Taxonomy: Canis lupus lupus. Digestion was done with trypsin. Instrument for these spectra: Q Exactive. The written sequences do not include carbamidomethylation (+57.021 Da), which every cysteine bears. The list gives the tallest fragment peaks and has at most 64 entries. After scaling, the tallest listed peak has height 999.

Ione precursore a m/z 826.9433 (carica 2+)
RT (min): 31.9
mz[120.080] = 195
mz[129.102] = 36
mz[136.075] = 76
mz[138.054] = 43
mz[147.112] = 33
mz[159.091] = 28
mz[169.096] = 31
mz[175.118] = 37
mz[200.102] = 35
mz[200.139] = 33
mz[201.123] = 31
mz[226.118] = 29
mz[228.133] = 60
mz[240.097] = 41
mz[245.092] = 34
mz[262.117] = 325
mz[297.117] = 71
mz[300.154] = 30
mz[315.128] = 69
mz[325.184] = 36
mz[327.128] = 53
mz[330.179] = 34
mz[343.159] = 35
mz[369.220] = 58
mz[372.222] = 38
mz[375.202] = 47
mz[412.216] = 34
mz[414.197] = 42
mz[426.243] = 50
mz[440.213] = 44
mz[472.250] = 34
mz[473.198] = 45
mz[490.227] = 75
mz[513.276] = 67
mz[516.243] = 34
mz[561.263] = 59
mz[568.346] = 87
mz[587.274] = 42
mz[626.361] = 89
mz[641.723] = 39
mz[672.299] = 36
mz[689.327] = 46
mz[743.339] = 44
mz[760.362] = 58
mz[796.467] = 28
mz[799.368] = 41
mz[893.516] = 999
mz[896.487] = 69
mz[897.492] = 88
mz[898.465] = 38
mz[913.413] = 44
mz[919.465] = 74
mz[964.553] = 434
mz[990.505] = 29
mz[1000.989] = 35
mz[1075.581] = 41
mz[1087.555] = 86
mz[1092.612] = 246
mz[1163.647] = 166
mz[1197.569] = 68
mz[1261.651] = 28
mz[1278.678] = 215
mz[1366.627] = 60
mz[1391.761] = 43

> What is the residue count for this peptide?
The peptide has 16 residues.

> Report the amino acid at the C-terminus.
R, that is, arginine.

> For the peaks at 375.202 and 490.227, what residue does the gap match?
The residue matching the gap of 115.025 is aspartate (D), residue mass 115.027.

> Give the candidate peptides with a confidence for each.
FNLDAQAPAVLSGPPR
How sure: firm
Lower-ranked matches: none close

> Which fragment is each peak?
imm(F) at 120.080, internal AP at 169.096, y1 at 175.118, internal AQ at 200.102, internal NL-28 at 200.139, internal LS at 201.123, internal NL at 228.133, b2-17 at 245.092, b2 at 262.117, internal LDA at 300.154, internal DAQ at 315.128, internal NLD at 343.159, y3 at 369.220, b3 at 375.202, internal NLDA at 414.197, y4 at 426.243, b4-17 at 473.198, b4 at 490.227, y5 at 513.276, b5 at 561.263, y6 at 626.361, b6-17 at 672.299, b6 at 689.327, b7-17 at 743.339, b7 at 760.362, y8 at 796.467, y9 at 893.516, y10 at 964.553, y11-17 at 1075.581, y11 at 1092.612, y12 at 1163.647, y13-17 at 1261.651, y13 at 1278.678, y14 at 1391.761

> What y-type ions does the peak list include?
y1, y3, y4, y5, y6, y8, y9, y10, y11, y12, y13 and y14.

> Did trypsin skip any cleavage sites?
Zero.

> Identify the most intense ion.
Ion y9 is the peak at m/z 893.516: the last 9 residues (PAVLSGPPR), charge 1+.

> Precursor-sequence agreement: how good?
The expected m/z is 826.9414, making the error +2.3 ppm.